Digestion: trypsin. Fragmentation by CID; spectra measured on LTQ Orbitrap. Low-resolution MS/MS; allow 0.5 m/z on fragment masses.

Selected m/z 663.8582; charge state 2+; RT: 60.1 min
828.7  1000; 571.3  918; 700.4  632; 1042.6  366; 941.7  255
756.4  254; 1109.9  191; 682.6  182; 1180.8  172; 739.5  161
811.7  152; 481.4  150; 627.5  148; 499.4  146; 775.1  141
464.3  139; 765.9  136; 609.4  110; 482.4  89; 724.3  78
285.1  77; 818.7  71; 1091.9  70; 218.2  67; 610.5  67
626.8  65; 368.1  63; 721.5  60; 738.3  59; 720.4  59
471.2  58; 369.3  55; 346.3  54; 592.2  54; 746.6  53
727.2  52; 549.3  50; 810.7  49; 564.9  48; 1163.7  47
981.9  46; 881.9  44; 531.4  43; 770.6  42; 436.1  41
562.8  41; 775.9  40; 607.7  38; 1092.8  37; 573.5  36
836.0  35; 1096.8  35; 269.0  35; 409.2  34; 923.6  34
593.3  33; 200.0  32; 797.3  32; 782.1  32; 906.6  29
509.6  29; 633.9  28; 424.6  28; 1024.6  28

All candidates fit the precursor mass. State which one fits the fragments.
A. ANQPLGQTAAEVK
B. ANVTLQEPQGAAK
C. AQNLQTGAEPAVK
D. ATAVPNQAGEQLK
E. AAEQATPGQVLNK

Option B: ANVTLQEPQGAAK. Count of matched b and y ions: 5 for A, 15 for B, 2 for C, 3 for D and 4 for E.

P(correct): 0.99
Ions assigned:
- 828.7: y8
- 571.3: y6
- 700.4: y7
- 1042.6: y10
- 941.7: y9
- 756.4: b7
- 682.6: y7-H2O
- 1180.8: b12
- 739.5: b7-NH3
- 481.4: b5-H2O
- 627.5: b6
- 499.4: b5
- 609.4: b6-H2O
- 285.1: b3
- 218.2: y2
- 346.3: y4
- 1163.7: b12-NH3
- 923.6: y9-H2O
- 1024.6: y10-H2O